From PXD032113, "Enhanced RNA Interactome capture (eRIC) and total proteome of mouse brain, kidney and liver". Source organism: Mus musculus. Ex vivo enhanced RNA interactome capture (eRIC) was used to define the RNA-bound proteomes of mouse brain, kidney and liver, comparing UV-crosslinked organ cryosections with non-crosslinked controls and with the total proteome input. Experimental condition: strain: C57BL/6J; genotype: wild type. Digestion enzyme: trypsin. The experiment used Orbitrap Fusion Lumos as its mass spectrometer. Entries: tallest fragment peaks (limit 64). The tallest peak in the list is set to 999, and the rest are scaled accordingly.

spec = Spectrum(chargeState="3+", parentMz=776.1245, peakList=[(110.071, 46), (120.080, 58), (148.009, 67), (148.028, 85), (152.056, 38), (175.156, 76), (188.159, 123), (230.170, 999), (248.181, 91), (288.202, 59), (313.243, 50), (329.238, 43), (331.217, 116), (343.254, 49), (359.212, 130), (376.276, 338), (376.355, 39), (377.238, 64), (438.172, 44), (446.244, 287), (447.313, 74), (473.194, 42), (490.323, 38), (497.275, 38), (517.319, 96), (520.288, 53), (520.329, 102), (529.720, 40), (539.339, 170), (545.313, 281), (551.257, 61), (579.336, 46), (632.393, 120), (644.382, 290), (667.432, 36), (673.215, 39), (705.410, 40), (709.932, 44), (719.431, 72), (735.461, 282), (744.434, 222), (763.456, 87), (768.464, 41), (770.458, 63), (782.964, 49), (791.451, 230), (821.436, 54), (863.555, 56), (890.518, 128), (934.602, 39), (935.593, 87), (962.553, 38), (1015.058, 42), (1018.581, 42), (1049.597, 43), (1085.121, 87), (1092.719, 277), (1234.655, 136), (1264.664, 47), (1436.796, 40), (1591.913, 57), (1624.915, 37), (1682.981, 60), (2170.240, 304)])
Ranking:
1. (tmt)-ESVVFVQTDK(tmt)PVYK(tmt) 0.99
Modified residues: a TMT 6/10/11-plex tag on the N-terminus, a TMT 6/10/11-plex tag on K10 and a TMT 6/10/11-plex tag on K14
Elemental formula: C100[13C]12H179N20[15N]3O29
Calculated monoisotopic mass: 2325.3553 Da
Intensity explained: 58%
Order taken from the database: T8-D9, P11-V12
Annotation: 120.08 -> imm. F, 230.17 -> tag ion, 331.22 -> a1, 359.21 -> b1, 376.28 -> y1, 446.24 -> b2, 517.32 -> a3, 539.34 -> y2, 545.31 -> b3, 644.38 -> b4, 735.46 -> y4, 763.46 -> a5, 768.46 -> y9++, 791.45 -> b5, 890.52 -> b6, 1018.58 -> b7, 1092.72 -> y5, 1234.66 -> b9, 1591.91 -> b10, 1682.98 -> y10